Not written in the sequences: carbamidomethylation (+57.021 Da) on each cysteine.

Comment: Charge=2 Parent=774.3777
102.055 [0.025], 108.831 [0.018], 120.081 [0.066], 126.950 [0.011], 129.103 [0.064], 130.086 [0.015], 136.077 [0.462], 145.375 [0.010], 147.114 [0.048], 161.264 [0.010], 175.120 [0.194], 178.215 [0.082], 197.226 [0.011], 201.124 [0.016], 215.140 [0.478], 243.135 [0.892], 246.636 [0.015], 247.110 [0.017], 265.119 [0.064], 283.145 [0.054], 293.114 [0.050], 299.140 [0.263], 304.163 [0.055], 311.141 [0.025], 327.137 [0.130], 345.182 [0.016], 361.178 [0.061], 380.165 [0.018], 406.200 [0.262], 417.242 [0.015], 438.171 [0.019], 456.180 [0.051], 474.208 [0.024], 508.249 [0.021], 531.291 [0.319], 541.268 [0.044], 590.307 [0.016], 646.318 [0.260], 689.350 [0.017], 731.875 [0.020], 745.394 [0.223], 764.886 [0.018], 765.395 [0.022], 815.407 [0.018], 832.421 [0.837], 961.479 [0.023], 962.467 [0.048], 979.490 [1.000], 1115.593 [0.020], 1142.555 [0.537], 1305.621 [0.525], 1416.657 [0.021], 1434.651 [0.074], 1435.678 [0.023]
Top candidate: IEYYFSVDNLER, 99%
PTMs: none
Formula: C71H102N16O23
Calculated mass: 1546.7304 Da
Mass error: +6.8 ppm
Intensity explained: 92%
Bonds covered: 10 of 11
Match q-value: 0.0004
Precursor neutral mass: 1546.741 Da
Termini: one end was not made by the enzyme
Order taken from the database: N9-L10
Explained peaks: 102.06 -> Imm-E, 120.08 -> Imm-F, 136.08 -> Imm-Y, 175.12 -> y1, 215.14 -> a2, 243.14 -> b2, 265.12 -> internal EY-CO, 283.15 -> internal YF-CO, 293.11 -> internal EY, 299.14 -> internal YY-CO, 304.16 -> y2, 311.14 -> internal YF, 327.14 -> internal YY, 406.20 -> b3, 438.17 -> internal EYY-H2O, 456.18 -> internal EYY, 474.21 -> internal YYF, 531.29 -> y4, 646.32 -> y5, 745.39 -> y6, 832.42 -> y7, 961.48 -> y8-H2O, 962.47 -> y8-NH3, 979.49 -> y8, 1142.56 -> y9, 1305.62 -> y10, 1416.66 -> y11-H2O, 1434.65 -> y11, 1435.68 -> y11 13C

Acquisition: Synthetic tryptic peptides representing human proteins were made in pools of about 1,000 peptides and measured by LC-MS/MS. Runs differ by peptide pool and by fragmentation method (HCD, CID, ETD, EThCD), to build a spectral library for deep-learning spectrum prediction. Recorded for this sample: run type: standard; material: synthetic tryptic peptide pool. Spectra from Orbitrap Fusion ETD, fragmentation method HCD. The sample consists of synthetic peptides.